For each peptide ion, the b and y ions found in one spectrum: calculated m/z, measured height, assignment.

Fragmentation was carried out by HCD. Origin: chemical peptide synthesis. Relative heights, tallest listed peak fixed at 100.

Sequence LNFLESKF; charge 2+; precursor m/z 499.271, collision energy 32
166.086  29 y1 / 228.134  100 b2 / 294.181  35 y2 / 375.203  39 b3 / 381.213  55 y3 / 510.256  49 y4 /
623.340  48 y5 / 770.408  49 y6 / 884.451  37 y7

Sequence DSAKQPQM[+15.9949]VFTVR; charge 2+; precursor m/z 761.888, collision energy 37
175.119  57 y1 / 203.066  22 b2 / 274.103  4 b3 / 274.187  13 y2 / 375.235  22 y3 / 402.198  17 b4 /
497.263  13 y8++ / 522.303  26 y4 / 530.257  78 b5 / 621.372  17 y5 / 768.407  9 y6 / 896.466  4 y7 /
993.519  100 y8 / 1121.577  17 y9

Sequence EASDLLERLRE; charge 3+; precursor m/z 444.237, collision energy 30
201.087  1 b2 / 287.177  8 y4++ / 351.698  13 y5++ / 408.240  43 y6++ / 417.246  1 y3 / 464.782  69 y7++ /
522.296  50 y8++ / 565.812  100 y9++ / 592.325  2 b10++ / 601.330  16 y10++

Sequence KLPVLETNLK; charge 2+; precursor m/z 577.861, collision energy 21
242.186  38 b2 / 457.271  54 y8++ / 513.813  23 y9++ / 913.535  100 y8 / 1026.619  15 y9

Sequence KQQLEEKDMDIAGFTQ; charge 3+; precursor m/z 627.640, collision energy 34
147.076  100 y1 / 248.124  45 y2 / 257.161  5 b2 / 385.219  5 b3 / 498.303  5 b4 / 500.259  6 b8++ /
565.779  5 b9++ / 623.293  13 b10++ / 627.346  23 b5 / 679.835  5 b11++ / 743.864  5 b13++ / 756.389  7 b6 /
817.398  4 b14++ / 884.484  3 b7 / 999.511  5 b8

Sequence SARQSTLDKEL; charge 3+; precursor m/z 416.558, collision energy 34
132.102  38 y1 / 158.092  5 b3++ / 159.076  31 b2 / 222.122  19 b4++ / 261.145  10 y2 / 265.638  6 b5++ /
309.179  4 y5++ / 315.178  100 b3 / 389.239  64 y3 / 443.236  88 b4 / 504.266  95 y4 / 530.268  58 b5 /
545.299  5 y9++ / 558.786  9 b10++ / 580.817  3 y10++ / 617.350  36 y5 / 631.316  56 b6 / 718.398  9 y6 /
744.400  5 b7 / 859.427  12 b8

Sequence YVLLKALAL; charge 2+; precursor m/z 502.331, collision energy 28
132.102  18 y1 / 203.139  13 y2 / 263.139  64 b2 / 371.265  3 y7++ / 376.223  12 b3 / 387.260  2 y4 /
489.307  2 b4 / 515.355  21 y5 / 617.402  1 b5 / 628.439  32 y6 / 688.439  8 b6 / 741.523  100 y7 /
801.523  8 b7 / 840.592  9 y8 / 872.560  10 b8

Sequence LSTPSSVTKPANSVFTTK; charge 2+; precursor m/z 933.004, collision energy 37
147.113  25 y1 / 201.123  15 b2 / 248.160  42 y2 / 349.208  36 y3 / 486.256  2 b5 / 496.277  47 y4 /
546.806  2 y10++ / 573.288  4 b6 / 595.345  9 y5 / 597.330  10 y11++ / 672.356  3 b7 / 682.377  10 y6 /
690.380  2 y13++ / 733.896  2 y14++ / 773.404  3 b8 / 782.422  15 y15++ / 796.420  11 y7 / 832.946  2 y16++ /
867.457  7 y8 / 901.499  3 b9 / 964.510  100 y9 / 1069.589  4 b11 / 1092.605  20 y10 / 1193.652  24 y11 /
1270.664  2 b13 / 1292.721  6 y12 / 1379.753  5 y13 / 1466.785  5 y14 / 1563.838  7 y15